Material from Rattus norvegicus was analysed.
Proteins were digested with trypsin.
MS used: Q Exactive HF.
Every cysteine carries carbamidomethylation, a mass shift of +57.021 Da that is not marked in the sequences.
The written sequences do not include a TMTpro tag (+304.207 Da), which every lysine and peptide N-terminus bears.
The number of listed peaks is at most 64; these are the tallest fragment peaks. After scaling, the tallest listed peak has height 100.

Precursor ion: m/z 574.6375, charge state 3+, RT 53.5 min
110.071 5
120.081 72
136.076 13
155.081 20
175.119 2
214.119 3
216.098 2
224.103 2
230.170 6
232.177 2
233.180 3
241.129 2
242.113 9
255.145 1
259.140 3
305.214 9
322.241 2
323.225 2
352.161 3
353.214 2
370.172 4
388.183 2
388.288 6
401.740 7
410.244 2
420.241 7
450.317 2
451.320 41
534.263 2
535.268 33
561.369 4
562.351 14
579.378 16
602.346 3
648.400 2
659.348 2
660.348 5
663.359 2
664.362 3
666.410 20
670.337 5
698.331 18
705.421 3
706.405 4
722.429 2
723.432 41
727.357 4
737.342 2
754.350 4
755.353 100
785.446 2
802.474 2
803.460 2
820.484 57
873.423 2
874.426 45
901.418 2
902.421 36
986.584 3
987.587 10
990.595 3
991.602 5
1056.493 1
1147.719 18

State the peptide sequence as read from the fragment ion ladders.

The neutral mass of the precursor (m/z 574.6375, 3+) is 1720.891 Da.

With water plus a proton (19.018) as the starting point, the y ladder from the C-terminus reads:
y1 451.320: +432.302 = K(+304.21)
y2 579.378: +128.058 = Q
y3 666.410: +87.032 = S
y4 723.432: +57.022 = G
y5 820.484: +97.052 = P
From the final y ion to the whole peptide (MH+): 901.41 = a stretch of undetermined residues

The b series is read from the N-terminus and starts from a proton (1.007):
b1 420.241: +419.234 = D with the terminal +304.21
b2 535.268: +115.027 = D
b3 698.331: +163.063 = Y
b4 755.353: +57.022 = G
b5 902.421: +147.068 = F
b7 1056.493: +154.072 = a gap that fits G + P (order open)
What remains between the final b ion and the whole peptide (MH+, less water)? 647.39 = a stretch of undetermined residues

The matching peptide is DDYGFPGSQK; 1720.892 Da is its calculated mass.

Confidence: near certain, 99%
Assigned peaks: 451.320 y1, 579.378 y2, 666.410 y3, 723.432 y4, 820.484 y5, 420.241 b1, 535.268 b2, 698.331 b3, 755.353 b4, 902.421 b5, 1056.493 b7, 561.369 y2-H2O, 562.351 y2-NH3, 648.400 y3-H2O, 705.421 y4-H2O, 706.405 y4-NH3, 353.214 y4-H2O 2+, 802.474 y5-H2O, 803.460 y5-NH3, 401.740 y5-H2O 2+, 737.342 b4-H2O, 670.337 a3, 727.357 a4, 874.426 a5, 155.081 internal PG, 216.098 internal SQ, 224.103 internal PGS-H2O, 242.113 internal PGS, 370.172 internal PGSQ, 120.081 imm. F, 136.076 imm. Y, 305.214 whole tag